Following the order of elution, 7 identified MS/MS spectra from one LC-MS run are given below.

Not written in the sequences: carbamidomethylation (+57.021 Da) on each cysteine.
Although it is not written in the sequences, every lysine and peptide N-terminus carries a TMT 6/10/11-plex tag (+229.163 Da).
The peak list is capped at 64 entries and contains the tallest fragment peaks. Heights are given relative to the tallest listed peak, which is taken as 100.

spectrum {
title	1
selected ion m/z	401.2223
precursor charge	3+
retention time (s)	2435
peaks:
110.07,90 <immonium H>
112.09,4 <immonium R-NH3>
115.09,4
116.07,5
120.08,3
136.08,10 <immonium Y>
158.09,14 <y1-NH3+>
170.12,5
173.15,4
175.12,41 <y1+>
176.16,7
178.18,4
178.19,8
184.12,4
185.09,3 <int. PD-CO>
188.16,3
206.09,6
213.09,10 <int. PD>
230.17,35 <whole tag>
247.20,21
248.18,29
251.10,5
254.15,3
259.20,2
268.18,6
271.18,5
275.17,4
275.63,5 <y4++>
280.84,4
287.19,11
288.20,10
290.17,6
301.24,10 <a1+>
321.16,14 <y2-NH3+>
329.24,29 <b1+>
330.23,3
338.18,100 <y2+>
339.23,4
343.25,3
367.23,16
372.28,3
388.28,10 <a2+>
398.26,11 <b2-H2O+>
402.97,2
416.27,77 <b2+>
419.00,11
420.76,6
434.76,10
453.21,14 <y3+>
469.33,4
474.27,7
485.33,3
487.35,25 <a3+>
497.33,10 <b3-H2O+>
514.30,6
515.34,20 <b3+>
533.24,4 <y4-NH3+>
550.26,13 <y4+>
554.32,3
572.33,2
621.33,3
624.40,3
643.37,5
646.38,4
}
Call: VSVHPDYR
Assignment confidence: very high, 99%

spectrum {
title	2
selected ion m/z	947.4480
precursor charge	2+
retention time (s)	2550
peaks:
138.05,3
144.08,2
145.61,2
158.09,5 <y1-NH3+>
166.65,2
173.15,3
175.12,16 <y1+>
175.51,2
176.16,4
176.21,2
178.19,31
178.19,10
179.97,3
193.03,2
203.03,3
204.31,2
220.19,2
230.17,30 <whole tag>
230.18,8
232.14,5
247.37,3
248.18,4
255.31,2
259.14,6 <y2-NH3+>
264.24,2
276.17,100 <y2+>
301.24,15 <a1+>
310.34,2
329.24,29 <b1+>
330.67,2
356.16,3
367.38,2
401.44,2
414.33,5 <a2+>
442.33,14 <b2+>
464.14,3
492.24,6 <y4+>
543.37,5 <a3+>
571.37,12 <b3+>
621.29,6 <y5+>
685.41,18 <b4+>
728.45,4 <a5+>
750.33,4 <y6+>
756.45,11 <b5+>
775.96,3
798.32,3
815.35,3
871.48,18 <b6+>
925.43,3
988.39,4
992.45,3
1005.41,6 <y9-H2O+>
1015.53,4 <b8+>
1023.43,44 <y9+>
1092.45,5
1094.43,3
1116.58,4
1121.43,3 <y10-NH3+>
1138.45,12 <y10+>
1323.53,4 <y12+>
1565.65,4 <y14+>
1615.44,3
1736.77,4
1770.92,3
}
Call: VIENADGSEEETDTR
Assignment confidence: very high, 99%

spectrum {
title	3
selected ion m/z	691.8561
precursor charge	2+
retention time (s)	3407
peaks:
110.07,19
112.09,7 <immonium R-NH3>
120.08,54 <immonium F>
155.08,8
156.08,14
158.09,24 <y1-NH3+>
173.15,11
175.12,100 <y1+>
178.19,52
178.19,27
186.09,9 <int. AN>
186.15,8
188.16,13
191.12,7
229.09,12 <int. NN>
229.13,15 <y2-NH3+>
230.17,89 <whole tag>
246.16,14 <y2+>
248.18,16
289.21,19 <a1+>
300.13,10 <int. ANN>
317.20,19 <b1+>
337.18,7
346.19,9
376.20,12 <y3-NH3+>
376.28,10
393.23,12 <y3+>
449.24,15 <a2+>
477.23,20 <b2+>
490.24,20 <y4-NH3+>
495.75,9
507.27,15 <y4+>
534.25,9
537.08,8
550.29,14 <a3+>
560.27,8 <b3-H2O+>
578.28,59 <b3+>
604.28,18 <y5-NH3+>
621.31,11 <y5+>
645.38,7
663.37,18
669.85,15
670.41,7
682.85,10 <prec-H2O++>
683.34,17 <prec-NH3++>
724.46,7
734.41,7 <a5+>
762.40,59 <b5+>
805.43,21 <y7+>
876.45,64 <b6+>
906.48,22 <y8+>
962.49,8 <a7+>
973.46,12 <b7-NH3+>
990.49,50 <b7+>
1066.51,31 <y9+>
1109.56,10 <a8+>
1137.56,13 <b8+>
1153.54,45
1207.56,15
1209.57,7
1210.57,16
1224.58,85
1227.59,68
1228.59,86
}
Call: SCTLANNFAR
Assignment confidence: very high, 99%

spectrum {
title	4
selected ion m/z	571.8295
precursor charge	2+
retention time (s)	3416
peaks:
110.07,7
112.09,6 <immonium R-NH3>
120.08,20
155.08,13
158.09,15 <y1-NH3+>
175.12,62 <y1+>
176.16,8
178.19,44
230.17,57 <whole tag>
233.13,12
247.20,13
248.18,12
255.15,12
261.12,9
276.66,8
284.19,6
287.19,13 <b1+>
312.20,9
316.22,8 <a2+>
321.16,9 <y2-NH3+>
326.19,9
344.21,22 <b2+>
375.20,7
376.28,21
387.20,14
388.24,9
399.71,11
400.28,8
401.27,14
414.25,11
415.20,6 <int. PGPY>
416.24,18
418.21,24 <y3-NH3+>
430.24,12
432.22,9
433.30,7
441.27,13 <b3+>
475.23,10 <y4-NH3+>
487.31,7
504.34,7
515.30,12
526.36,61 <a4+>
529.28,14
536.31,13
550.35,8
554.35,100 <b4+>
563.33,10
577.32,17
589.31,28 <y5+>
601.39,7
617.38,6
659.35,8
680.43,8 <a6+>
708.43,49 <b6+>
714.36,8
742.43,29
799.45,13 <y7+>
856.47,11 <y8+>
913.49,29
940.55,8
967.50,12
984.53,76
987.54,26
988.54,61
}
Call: GGPLPGPYR
Assignment confidence: very high, 99%

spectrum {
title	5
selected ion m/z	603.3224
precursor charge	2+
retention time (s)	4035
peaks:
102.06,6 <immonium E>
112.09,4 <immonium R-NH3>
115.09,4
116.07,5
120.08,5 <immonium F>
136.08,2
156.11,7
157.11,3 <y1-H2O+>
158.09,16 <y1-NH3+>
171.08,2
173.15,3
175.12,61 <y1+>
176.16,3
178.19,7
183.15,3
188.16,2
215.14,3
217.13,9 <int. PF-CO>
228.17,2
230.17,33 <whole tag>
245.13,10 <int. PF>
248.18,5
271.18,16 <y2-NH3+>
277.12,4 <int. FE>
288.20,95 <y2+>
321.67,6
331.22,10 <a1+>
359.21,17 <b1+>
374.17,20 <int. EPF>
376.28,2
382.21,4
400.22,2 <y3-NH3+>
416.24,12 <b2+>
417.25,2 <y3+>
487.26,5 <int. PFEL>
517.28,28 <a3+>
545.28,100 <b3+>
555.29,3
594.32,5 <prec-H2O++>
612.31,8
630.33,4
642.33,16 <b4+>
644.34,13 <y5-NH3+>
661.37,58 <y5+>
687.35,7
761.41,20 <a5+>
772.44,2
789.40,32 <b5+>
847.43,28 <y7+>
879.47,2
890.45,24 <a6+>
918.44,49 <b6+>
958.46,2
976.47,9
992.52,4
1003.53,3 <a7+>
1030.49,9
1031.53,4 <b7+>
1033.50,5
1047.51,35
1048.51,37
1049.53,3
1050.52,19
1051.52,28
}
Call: EGEPFELR
Assignment confidence: very high, 99%

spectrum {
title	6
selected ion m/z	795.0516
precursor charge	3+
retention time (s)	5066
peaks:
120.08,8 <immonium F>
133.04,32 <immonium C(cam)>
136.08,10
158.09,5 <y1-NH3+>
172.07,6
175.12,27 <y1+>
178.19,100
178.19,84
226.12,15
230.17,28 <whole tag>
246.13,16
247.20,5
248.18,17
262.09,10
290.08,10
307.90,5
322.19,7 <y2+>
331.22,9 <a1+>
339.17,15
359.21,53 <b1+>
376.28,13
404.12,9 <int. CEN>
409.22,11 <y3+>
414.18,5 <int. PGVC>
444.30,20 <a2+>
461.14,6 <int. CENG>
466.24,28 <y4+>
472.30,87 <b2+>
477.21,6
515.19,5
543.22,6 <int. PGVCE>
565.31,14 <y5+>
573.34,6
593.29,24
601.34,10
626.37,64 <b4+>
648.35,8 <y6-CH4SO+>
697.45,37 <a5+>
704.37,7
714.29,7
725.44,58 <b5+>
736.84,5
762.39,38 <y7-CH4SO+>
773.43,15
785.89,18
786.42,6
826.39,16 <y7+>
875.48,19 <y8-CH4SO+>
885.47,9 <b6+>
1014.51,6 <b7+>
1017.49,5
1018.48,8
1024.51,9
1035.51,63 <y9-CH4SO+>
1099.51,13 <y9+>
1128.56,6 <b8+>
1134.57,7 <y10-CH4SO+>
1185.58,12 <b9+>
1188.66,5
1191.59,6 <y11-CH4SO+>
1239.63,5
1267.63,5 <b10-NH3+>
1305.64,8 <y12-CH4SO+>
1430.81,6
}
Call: EIPGVCENGVCINM[+15.9949]VGSFR
Assignment confidence: very high, 99%

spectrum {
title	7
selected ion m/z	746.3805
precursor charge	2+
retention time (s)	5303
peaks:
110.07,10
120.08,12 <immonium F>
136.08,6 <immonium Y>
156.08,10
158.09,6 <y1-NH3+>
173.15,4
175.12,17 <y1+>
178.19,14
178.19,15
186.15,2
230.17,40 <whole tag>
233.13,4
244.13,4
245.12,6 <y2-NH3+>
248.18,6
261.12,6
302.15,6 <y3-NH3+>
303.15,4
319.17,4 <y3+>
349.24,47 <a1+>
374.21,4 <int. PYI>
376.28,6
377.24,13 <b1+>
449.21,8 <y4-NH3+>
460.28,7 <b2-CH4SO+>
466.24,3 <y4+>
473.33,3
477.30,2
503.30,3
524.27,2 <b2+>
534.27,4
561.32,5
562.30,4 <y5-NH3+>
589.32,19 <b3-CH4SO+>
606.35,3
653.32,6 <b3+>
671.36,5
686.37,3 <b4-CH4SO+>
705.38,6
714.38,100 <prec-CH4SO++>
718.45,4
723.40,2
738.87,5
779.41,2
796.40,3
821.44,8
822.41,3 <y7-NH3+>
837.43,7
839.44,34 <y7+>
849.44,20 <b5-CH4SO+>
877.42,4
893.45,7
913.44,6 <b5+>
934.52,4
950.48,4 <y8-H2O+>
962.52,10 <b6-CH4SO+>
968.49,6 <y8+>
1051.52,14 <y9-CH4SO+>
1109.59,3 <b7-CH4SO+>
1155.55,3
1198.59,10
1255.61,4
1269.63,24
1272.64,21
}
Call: FM[+15.9949]EPYIFGSR
Assignment confidence: very high, 99%

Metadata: Sample from Homo sapiens. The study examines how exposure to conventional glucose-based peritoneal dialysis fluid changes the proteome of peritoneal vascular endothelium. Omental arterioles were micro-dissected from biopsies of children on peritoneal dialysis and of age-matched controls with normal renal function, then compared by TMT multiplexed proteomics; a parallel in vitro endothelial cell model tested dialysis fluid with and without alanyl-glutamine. Micro-dissected arteriolar rings lysed in urea/thiourea/CHAPS buffer, FASP tryptic digestion, TMT 10-plex labelling, pooled, high-pH reverse-phase offline fractionation, low-pH nano-LC-MS/MS with data-dependent top-15 HCD on Orbitrap. Digested with trypsin. Mass spectrometer: Q Exactive. Fragmentation method: HCD.